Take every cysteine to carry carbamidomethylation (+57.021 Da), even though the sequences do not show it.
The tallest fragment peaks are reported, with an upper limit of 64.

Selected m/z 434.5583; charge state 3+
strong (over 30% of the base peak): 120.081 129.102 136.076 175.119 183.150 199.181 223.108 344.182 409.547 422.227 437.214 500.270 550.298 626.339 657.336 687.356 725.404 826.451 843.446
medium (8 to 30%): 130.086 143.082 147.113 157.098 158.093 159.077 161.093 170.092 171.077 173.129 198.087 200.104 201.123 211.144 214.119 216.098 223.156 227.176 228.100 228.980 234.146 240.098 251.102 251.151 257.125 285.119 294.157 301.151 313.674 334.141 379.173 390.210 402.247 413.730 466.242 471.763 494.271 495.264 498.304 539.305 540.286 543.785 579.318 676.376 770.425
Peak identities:
- 175.119: y1
- 437.214: y3
- 550.298: y4
- 687.356: y5
- 344.182: y5^2
- 843.446: y7
- 422.227: y7^2
- 471.763: y8^2
- 500.270: y9^2
- 543.785: y10^2
- 216.098: b3
- 158.093: y1-NH3
- 198.087: b3-H2O
- 285.119: b4-H2O
- 214.119: int GVG
- 294.157: int GVH
- 301.151: int SGVG
- 120.081: imm. F
Hits:
- GGTSGVGVHLFDR (very strong, 99%)
Formula: C56H88N18O18 | Calculated monoisotopic mass: 1300.6524 Da | Intensity explained: 40% | Stretches of unproven order: G1-T3, G7-V8, F11-D12

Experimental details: The sample: organism: Metallosphaera javensis; material: whole cells; treatment: none (host monoculture). Proteins were digested with trypsin. Instrument: Orbitrap Exploris 480; fragmentation: HCD.